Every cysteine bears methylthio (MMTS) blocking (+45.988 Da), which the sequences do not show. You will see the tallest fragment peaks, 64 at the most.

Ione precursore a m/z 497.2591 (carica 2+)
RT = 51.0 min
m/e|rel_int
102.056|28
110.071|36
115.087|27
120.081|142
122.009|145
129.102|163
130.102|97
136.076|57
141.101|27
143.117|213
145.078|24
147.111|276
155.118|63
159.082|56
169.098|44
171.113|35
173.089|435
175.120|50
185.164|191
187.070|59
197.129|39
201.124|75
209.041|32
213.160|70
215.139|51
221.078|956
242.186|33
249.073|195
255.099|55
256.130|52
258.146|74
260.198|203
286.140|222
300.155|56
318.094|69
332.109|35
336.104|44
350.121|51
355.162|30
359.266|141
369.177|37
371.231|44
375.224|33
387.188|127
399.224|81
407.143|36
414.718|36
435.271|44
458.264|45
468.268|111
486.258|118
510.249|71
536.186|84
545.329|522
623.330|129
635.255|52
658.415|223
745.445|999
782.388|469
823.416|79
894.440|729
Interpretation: VCSIGEVIK
Assignment confidence: firm
Chemical formula: C42H76N10O13S2
Monoisotopic mass: 992.5035 Da
Precursor mass error: +0.2 ppm
Matched intensity: 68%
Cleavages seen: 7 of 8
Measured neutral mass: 992.504 Da
Matched peaks:
102.056  imm. E
129.102  y1-18
143.117  int. IG-28
147.111  y1
171.113  int. IG
185.164  int. VI-28
187.070  int. GE
201.124  int. SI
213.160  int. VI
221.078  a2
242.186  y2-18
249.073  b2
258.146  int. SIG
260.198  y2
286.140  int. GEV
300.155  int. IGE
318.094  b3-18
332.109  int. CSI-18
336.104  b3
350.121  int. CSI
359.266  y3
387.188  int. SIGE
399.224  int. IGEV
407.143  int. CSIG
545.329  y5
635.255  b6
658.415  y6
745.445  y7
894.440  y8

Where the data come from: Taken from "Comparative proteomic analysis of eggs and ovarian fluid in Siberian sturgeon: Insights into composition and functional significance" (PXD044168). The biological source of the sample is Acipenser baerii. Enzymatic digestion was performed using trypsin. Measurements were performed with Orbitrap Exploris 480 as the instrument.